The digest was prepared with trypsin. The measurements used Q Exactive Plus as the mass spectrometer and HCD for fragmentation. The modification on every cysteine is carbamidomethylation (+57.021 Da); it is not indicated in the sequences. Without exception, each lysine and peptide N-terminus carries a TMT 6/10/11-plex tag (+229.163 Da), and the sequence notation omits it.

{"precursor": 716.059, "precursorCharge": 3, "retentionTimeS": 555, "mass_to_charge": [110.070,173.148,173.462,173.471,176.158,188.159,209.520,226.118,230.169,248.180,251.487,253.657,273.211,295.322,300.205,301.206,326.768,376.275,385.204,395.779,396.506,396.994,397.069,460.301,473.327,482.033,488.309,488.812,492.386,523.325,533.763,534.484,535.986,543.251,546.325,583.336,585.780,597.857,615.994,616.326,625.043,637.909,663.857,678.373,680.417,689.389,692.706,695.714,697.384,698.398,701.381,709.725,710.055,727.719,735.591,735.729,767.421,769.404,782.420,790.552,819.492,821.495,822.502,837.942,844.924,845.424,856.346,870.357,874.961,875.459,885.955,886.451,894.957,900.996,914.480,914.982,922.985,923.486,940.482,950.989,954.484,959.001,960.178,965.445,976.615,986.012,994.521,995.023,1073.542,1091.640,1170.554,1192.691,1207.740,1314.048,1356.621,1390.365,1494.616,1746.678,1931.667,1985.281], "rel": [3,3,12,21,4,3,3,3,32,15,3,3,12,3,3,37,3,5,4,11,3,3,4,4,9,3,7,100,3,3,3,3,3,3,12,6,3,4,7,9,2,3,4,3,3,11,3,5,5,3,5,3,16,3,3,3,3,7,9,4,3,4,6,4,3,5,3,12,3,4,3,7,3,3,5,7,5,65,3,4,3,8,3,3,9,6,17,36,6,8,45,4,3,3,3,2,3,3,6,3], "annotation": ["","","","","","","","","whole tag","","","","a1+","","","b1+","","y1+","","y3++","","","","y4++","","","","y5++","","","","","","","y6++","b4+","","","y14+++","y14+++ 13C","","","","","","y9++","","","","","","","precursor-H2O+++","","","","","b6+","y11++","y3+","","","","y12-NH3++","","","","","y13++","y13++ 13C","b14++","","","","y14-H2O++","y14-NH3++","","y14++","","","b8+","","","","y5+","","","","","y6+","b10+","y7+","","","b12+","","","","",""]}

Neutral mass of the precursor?
The value is 2145.155 Da, the product of (m/z − 1.00728) and 3.

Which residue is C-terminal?
Lysine, written K.

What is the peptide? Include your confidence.
1. APGQGEGQTN[Deamidated]GEGKK (almost certain)